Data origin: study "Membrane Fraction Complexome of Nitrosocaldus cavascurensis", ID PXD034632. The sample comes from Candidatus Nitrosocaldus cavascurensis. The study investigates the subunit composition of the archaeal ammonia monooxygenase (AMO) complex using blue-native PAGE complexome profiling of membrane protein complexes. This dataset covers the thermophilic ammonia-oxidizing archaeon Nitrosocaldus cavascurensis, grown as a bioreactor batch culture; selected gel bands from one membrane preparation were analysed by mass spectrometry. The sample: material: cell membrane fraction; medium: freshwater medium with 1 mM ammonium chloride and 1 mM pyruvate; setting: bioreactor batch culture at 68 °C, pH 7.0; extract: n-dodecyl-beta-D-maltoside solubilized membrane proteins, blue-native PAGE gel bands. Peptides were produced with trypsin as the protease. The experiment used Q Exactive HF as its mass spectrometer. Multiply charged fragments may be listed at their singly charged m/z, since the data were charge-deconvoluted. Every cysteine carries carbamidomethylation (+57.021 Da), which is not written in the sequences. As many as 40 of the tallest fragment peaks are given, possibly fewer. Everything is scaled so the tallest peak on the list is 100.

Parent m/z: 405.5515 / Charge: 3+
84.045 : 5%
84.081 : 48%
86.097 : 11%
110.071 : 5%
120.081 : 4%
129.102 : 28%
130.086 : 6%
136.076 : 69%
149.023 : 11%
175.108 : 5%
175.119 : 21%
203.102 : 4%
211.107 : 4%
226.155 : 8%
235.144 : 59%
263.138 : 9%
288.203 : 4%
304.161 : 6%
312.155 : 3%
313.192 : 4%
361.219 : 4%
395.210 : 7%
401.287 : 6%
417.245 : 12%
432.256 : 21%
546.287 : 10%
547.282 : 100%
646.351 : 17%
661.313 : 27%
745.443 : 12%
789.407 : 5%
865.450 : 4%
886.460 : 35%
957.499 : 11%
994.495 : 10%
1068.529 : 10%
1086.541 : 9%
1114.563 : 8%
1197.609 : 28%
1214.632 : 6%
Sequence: KEAPKDEIER - 0.99
Formula: C51H87N15O19; Monoisotopic mass: 1213.6303 Da; Precursor error: +2.0 ppm; Explained intensity: 34%; Backbone bonds with an ion: 9 of 9; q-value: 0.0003; Order taken from the database: none
Fragment matches: 84.045 [Imm-E-18]; 84.081 [Imm-K-17]; 86.097 [Imm-L/I]; 175.119 [y1]; 304.161 [y2]; 312.155 [b3-17]; 395.210 [y6(2+)]; 417.245 [y3]; 546.287 [y4]; 661.313 [y5]; 789.407 [y6]; 886.460 [y7]; 957.499 [y8]; 1068.529 [y9-18]; 1086.541 [y9]; 1214.632 [precursor]